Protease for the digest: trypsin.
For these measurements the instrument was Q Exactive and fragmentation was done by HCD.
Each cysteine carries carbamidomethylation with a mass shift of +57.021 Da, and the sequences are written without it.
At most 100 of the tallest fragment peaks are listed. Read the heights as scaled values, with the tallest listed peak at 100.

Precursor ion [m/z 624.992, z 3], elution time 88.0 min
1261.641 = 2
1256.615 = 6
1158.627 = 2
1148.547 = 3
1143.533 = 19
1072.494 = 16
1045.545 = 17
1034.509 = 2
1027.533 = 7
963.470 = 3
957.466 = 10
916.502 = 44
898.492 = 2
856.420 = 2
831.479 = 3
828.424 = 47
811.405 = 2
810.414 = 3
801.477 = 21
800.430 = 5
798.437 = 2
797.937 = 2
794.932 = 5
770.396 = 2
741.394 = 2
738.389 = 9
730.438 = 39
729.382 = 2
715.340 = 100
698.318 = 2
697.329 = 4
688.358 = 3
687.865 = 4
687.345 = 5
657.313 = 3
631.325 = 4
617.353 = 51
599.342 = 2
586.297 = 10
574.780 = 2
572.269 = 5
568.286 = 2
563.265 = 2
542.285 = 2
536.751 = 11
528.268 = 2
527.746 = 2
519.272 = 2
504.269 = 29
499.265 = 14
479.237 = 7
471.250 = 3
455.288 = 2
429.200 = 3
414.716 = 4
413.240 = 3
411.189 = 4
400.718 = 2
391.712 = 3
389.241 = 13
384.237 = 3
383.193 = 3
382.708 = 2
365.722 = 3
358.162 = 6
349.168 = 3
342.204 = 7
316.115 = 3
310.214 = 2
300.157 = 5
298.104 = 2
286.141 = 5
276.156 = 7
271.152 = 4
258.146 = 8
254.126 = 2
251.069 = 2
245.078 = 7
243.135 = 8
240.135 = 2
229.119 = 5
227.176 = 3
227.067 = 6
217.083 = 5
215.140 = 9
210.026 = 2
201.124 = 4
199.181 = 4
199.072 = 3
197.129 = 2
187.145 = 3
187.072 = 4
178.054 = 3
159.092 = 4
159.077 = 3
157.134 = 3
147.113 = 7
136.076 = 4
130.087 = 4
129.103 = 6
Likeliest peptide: NRLN(deam)SELEDALIDLEK
ID confidence: near certain
Modified residues: deamidation on N4; Molecular formula: C79H133N21O31; Theoretical neutral mass: 1871.9476 Da; Share of listed intensity explained: 86%; Backbone bonds with an ion: 14 of 15; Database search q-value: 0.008; Neutral mass: 1871.954 Da
Peak annotations: {"y1-H2O": 129.103, "y1-NH3": 130.087, "y1": 147.113, "int. DA-CO": 159.077, "int. DA": 187.072, "int. SE-H2O": 199.072, "int. LI-CO": 199.181, "int. LN(deam)-CO": 201.124, "int. EL-CO": 215.140, "int. SE": 217.083, "int. ED-H2O": 227.067, "int. LI": 227.176, "int. LN(deam)": 229.119, "int. EL": 243.135, "int. ED": 245.078, "b2-NH3": 254.126, "y2-H2O": 258.146, "b2": 271.152, "y2": 276.156, "int. EDA-H2O": 298.104, "int. DAL": 300.157, "int. EDA": 316.115, "int. LID": 342.204, "b6-H2O++": 349.168, "int. LED": 358.162, "y6++": 365.722, "b3": 384.237, "y3": 389.241, "int. DALI": 413.240, "b7++": 414.716, "int. LEDA": 429.200, "int. LIDL": 455.288, "int. IDLE": 471.250, "b8++": 479.237, "b4": 499.265, "y4": 504.269, "b9-H2O++": 527.746, "b9++": 536.751, "b10-H2O++": 563.265, "b5-H2O": 568.286, "b10++": 572.269, "b5": 586.297, "y5-H2O": 599.342, "y5": 617.353, "a6": 687.345, "b6-H2O": 697.329, "b6-NH3": 698.318, "b6": 715.340, "y6": 730.438, "a7": 800.430, "y7": 801.477, "b7-H2O": 810.414, "b7-NH3": 811.405, "b7": 828.424, "y8-H2O": 898.492, "y8": 916.502, "b8": 957.466, "y9-H2O": 1027.533, "y9": 1045.545, "b9": 1072.494, "b10": 1143.533, "y10": 1158.627, "b11": 1256.615}